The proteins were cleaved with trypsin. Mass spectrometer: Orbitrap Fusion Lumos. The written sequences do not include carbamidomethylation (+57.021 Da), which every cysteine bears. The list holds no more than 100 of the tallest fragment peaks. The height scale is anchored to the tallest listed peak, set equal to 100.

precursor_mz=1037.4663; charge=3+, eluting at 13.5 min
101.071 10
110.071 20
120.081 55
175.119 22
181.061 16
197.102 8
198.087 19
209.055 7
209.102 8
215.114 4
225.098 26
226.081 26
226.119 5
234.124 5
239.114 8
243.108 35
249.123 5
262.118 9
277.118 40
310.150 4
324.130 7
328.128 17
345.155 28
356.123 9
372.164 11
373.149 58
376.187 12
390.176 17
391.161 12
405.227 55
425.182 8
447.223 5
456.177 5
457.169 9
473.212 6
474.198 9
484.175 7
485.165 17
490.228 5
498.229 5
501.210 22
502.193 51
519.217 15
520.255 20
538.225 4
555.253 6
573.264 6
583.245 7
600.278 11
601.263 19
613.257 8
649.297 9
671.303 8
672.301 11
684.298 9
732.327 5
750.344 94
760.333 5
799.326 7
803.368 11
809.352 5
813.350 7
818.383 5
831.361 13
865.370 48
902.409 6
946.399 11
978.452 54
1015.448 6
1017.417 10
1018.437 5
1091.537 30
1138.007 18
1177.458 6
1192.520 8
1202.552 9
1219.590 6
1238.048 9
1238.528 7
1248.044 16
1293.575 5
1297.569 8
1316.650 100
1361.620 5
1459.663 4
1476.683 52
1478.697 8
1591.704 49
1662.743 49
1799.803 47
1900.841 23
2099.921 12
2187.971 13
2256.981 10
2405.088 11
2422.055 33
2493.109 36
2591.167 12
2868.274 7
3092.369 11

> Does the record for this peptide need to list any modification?
No, there is none to report.

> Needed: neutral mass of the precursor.
The m/z less the proton mass (1.00728), all multiplied by 3, is 3109.377 Da.

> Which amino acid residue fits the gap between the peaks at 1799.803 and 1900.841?
gap=101.038; residue=threonine (T); residue mass=101.048

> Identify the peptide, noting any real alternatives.
* QNFEVAFSSAETHADCPQLLDTEDMVR (prob. 0.99)

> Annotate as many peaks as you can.
1316.650 (y11), 750.344 (y6), 373.149 (b3-17), 405.227 (y3), 120.081 (immonium F), 978.452 (y8), 1476.683 (y12), 502.193 (b4-17), 1591.704 (y13), 1662.743 (y14), 865.370 (y7), 1799.803 (y15), 277.118 (internal FE), 2493.109 (y22), 243.108 (b2), 2422.055 (y21), 1091.537 (y9), 225.098 (b2-18), 226.081 (b2-17), 1900.841 (y16), 175.119 (y1), 501.210 (b4-18), 110.071 (immonium H), 520.255 (y4), 601.263 (b5-17), 1138.007 (y20(2+)), 390.176 (b3), 519.217 (b4), 2187.971 (y19), 376.187 (internal FEV), 391.161 (internal NFE), 672.301 (b6-17), 600.278 (b5-18), 372.164 (b3-18), 946.399 (b17(2+)), 2256.981 (y20-18), 101.071 (a1), 262.118 (internal NF), 1238.048 (y22-18(2+)), 649.297 (y5), 239.114 (internal TH), 1192.520 (b11-18), 209.102 (internal HA), 1238.528 (y22-17(2+)), 2868.274 (y25), 324.130 (internal HAD), 1015.448 (y17(2+)), 1219.590 (y10), 447.223 (internal FEVA), 809.352 (b15-17(2+)), 226.119 (internal PQ), 490.228 (internal NFEV), 732.327 (y6-18), 249.123 (internal FE-28), 760.333 (b14(2+)), 234.124 (internal NF-28), 818.383 (b7-18), 1293.575 (b12-18), 215.114 (a2), 1459.663 (y12-17), 310.150 (internal THA)